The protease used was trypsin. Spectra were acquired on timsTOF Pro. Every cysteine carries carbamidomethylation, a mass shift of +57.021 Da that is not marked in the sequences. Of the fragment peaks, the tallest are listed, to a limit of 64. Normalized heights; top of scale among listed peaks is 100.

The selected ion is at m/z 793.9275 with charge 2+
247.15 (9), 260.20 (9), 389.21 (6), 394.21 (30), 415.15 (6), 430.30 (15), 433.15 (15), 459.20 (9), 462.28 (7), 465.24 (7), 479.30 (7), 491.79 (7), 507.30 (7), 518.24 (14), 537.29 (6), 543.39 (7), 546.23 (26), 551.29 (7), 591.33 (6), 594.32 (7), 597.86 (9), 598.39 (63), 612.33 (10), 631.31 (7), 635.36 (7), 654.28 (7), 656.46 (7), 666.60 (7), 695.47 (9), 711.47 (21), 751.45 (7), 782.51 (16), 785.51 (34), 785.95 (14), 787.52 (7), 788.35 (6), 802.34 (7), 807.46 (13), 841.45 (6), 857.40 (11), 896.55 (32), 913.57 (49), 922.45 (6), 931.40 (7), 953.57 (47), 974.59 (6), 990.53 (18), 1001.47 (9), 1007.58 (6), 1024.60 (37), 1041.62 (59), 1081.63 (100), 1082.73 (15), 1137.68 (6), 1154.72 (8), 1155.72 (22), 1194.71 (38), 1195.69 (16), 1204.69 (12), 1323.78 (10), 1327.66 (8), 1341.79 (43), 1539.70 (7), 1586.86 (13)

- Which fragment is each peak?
  y2 = 260.20; y4 = 430.30; y5 = 543.39; y6 = 656.46; y7 = 785.51; y8 = 913.57; y9 = 1041.62; y10 = 1154.72; b4 = 433.15; b5 = 546.23; b7 = 802.34; b8 = 931.40; b12 = 1327.66; y8-NH3 = 896.55; y9-NH3 = 1024.60; y10-NH3 = 1137.68; b4-H2O = 415.15; a5 = 518.24; precursor = 1586.86

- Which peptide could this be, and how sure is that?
    SSEELQQELLGLLK (0.99)

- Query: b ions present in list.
  b4, b5, b7, b8 and b12.

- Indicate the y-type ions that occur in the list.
  y2, y4, y5, y6, y7, y8, y9 and y10.